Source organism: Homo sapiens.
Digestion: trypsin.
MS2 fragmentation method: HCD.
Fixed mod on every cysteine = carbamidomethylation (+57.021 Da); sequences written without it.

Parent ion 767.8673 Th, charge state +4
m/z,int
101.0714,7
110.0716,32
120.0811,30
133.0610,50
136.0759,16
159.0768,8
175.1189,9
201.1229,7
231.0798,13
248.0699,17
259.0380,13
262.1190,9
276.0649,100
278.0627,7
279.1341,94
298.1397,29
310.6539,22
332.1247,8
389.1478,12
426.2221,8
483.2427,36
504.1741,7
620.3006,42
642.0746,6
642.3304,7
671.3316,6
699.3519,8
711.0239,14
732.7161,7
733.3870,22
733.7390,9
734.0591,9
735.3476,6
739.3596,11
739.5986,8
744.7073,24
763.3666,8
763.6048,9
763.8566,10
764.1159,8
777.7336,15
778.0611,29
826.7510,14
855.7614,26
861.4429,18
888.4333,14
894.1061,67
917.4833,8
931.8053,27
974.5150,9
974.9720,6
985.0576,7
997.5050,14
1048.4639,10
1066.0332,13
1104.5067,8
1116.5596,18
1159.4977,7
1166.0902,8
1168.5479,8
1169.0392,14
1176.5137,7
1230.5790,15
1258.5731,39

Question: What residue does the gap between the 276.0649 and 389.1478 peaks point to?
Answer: The match is leucine or isoleucine (L/I): gap 113.0829, residue mass 113.0841.

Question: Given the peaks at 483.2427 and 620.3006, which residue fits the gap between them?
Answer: A residue mass of 137.0589, that of histidine (H), matches the observed gap of 137.0579.

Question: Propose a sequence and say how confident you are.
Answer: DCIDSFVTHCVRPFCSLIQIHGHNR
Est. probability: 0.99

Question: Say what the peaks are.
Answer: Imm-Q 101.0714, Imm-H 110.0716, Imm-F 120.0811, y(1) 175.1189, internal VT 201.1229, a(2) 248.0699, b(2) 276.0649, y(5)^2+ 310.6539, b(3) 389.1478, y(3) 426.2221, y(4) 483.2427, b(4) 504.1741, y(5) 620.3006, y(17)^3+ 711.0239, y(6) 733.3870, y(18)^3+ 744.7073, precursor-H2O^4+ 763.3666, precursor-NH3^4+ 763.6048, precursor-NH3^4+ 13C 763.8566, y(19)^3+ 777.7336, y(19)^3+ 13C 778.0611, y(20)^3+ 826.7510, y(21)^3+ 855.7614, y(7) 861.4429, y(22)^3+ 894.1061, y(15)^2+ 917.4833, y(23)^3+ 931.8053, y(16)^2+ 997.5050, y(17)^2+ 1066.0332, b(18)^2+ 1104.5067, y(18)^2+ 1116.5596, y(19)^2+ 1166.0902, b(19)^2+ 1168.5479, b(19)^2+ 13C 1169.0392

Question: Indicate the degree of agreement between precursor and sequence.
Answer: The calculated value is m/z 767.8655, and the resulting error is +2.4 ppm.

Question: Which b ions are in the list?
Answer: b2, b3, b4, b18 and b19.

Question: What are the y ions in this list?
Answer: y1, y3, y4, y5, y6, y7, y15, y16, y17, y18, y19, y20, y21, y22 and y23.